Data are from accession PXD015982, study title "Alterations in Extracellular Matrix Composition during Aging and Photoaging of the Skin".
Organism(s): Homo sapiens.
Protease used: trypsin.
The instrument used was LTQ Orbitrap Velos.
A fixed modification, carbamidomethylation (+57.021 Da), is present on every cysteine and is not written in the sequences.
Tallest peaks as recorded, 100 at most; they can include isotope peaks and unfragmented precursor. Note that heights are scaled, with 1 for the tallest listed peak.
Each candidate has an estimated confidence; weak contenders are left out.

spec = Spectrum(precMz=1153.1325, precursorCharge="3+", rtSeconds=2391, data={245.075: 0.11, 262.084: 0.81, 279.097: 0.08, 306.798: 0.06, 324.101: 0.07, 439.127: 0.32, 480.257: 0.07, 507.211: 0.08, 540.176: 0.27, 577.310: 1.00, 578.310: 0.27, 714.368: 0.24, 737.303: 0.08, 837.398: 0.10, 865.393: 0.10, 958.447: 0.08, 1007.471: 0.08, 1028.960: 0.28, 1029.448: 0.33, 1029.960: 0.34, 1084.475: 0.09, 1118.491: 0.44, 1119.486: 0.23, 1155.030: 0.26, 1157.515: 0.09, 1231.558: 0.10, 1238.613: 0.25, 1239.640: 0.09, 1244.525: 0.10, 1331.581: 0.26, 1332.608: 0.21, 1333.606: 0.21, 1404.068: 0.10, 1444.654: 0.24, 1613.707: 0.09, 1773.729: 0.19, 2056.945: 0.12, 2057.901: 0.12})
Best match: not identified
Measured neutral mass: 3456.376 Da